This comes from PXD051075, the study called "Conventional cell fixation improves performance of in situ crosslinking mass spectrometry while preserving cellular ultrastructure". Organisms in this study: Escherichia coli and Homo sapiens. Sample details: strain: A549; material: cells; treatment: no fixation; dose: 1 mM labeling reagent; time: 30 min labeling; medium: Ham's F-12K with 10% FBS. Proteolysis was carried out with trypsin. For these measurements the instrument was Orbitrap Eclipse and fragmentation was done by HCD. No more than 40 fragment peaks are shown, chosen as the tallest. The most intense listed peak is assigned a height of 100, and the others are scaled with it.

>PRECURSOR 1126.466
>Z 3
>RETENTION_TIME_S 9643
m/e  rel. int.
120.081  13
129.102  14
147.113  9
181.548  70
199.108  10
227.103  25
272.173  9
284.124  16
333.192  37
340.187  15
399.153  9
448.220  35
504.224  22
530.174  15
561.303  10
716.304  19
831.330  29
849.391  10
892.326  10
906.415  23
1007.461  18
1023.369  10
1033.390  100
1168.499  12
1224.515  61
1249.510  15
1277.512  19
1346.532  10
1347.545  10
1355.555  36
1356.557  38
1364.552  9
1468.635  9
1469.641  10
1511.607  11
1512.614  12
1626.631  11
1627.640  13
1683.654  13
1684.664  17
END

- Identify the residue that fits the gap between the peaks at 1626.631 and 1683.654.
  The distance between the peaks is 57.023, which fits the residue mass of glycine (G), 57.021.

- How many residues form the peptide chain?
  Length: 29 residues.

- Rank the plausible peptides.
  #1 MRSEPDDSDPFSFDGPEIMGC[Carbamidomethyl]TGC[Carbamidomethyl]QIDWK (very high)

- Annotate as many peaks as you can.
  y1 (147.11); y2 (333.19); y3 (448.22); y4 (561.30); y6 (849.39); y7 (906.42); y8 (1007.46); y10 (1224.52); y11 (1355.56); y12 (1468.64); b4 (504.22); b6 (716.30); b7 (831.33); b9 (1033.39); b11 (1277.51); b12 (1364.55); b13 (1511.61); b14 (1626.63); b15 (1683.65); y1-H2O (129.10); b12-H2O (1346.53); a11 (1249.51); int. EP-CO (199.11); int. EP (227.10); int. GPE (284.12); int. PEI (340.19); int. DGPE (399.15); int. PDDSD (530.17); F immonium (120.08); b12-H2O iso1 (1347.55); y11 iso1 (1356.56); y12 iso1 (1469.64); b13 iso1 (1512.61); b14 iso1 (1627.64); b15 iso1 (1684.66)

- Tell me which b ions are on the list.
  b4, b6, b7, b9, b11, b12, b13, b14 and b15.

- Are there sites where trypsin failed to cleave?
  Yes; the enzyme missed 1, after R2.

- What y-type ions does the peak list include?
  y1, y2, y3, y4, y6, y7, y8, y10, y11 and y12.